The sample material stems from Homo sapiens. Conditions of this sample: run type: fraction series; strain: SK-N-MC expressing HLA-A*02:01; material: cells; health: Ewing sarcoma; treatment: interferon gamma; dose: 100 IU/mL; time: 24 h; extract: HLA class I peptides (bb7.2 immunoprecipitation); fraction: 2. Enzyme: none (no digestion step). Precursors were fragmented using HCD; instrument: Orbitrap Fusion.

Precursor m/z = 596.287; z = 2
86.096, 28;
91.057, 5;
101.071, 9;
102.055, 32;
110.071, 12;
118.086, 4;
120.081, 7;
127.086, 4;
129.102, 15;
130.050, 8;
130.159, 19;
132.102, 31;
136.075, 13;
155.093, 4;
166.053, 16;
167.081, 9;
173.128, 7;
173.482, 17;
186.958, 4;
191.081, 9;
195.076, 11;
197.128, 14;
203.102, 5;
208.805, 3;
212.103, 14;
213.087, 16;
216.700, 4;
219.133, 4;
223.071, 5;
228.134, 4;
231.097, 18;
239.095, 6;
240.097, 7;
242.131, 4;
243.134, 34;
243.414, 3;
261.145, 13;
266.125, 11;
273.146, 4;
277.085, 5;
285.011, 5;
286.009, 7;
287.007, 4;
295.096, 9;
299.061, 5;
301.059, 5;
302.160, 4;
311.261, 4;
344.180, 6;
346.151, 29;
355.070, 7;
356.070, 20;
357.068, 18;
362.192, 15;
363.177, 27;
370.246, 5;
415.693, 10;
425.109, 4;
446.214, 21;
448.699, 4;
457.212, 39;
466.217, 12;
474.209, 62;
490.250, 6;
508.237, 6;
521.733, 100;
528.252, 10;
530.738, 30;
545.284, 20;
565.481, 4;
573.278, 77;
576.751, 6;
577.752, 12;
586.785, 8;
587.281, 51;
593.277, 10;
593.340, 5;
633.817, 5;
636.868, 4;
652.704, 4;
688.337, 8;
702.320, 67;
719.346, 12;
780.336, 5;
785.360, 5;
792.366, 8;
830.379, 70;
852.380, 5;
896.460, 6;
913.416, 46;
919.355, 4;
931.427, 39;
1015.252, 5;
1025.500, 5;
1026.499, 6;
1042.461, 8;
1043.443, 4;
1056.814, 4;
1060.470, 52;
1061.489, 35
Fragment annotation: y_1 at 132.102, y_2 at 261.145, y_3 at 362.192, y_4 at 490.250, b_3 at 346.151, b_4 at 474.209, b_5 at 573.278, b_6 at 702.320, b_7 at 830.379, b_7++ at 415.693, b_8 at 931.427, b_8++ at 466.217, b_9 at 1060.470, b_9++ at 530.738, y_2-H2O at 243.134, y_3-H2O at 344.180, b_2-H2O at 191.081, b_8-H2O at 913.416, b_8-H2O++ at 457.212, b_9-H2O at 1042.461, b_9-NH3 at 1043.443, b_9-H2O++ at 521.733, a_4 at 446.214, a_5 at 545.284, precursor-H2O++ at 587.281, int. TE-CO at 203.102, int. TE-H2O at 213.087, int. QV at 228.134, int. TE at 231.097, int. HQ at 266.125, int. PHQ at 363.177, int. PHQVEQ at 719.346, Imm-L/I at 86.096, Imm-Q at 101.071, Imm-E at 102.055, Imm-H at 110.071
Proposed sequence: [Gln->pyro-Glu]-QPHQVEQTEL
Conf.: 0.99
Mods: cyclisation to pyroglutamate on the N-terminus; Molecular formula: C51H78N14O19; Monoisotopic mass: 1190.5568 Da; Explained intensity: 68%; Precursor neutral mass: 1190.559 Da; Residues the ladder does not order: Q1-H3